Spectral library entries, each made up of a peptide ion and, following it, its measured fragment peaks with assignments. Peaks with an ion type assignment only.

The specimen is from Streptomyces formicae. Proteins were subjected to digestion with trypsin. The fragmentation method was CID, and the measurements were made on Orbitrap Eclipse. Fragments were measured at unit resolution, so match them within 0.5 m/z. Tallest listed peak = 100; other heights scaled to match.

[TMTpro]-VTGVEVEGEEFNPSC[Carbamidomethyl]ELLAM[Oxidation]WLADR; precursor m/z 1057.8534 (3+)
(361.21 | 21) = y3; (474.21 | 26) = y4; (660.36 | 62) = y5; (789.81 | 50) = y13²⁺; (790.45 | 44) = b5; (807.44 | 64) = y6; (808.37 | 29) = y6+i; (878.41 | 100) = y7; (879.39 | 54) = y7+i; (889.55 | 51) = b6
(890.55 | 27) = b6+i; (991.51 | 51) = y8; (992.50 | 34) = y8+i; (1018.55 | 47) = b7; (1019.50 | 32) = b7+i; (1091.46 | 35) = b17²⁺; (1148.04 | 56) = b18²⁺; (1183.11 | 26) = b19²⁺; (1204.68 | 28) = b9; (1257.07 | 48) = b20²⁺
(1333.68 | 27) = b10; (1406.63 | 56) = b22²⁺; (1442.09 | 27) = b23²⁺; (1480.76 | 51) = b11 or y12; (1577.78 | 52) = y13; (1578.78 | 57) = y13+i; (1594.81 | 100) = b12; (1595.78 | 96) = b12+i
Certainty: strong

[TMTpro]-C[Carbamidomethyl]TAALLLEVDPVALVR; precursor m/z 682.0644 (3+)
(274.18 | 6) = y2; (354.77 | 6) = b4²⁺; (387.32 | 6) = y3; (411.25 | 26) = b5²⁺; (458.31 | 7) = y4; (467.88 | 91) = b6²⁺; (524.39 | 99) = b7²⁺; (555.89 | 8) = y10²⁺; (588.82 | 100) = b8²⁺; (638.37 | 82) = b9²⁺
(654.49 | 43) = y6; (655.59 | 12) = y6+i; (708.41 | 15) = b4; (769.52 | 71) = y7; (770.48 | 20) = y7+i; (794.03 | 6) = b12²⁺; (821.50 | 27) = b5; (822.47 | 5) = b5+i; (829.46 | 15) = b13²⁺; (868.54 | 52) = y8
(869.57 | 16) = y8+i; (886.02 | 25) = b14²⁺; (934.58 | 23) = b6; (935.56 | 69) = b15²⁺; (997.58 | 44) = y9; (998.60 | 15) = y9+i; (1047.67 | 5) = b7; (1110.69 | 16) = y10; (1111.65 | 6) = y10+i; (1390.77 | 5) = b10
Certainty: very strong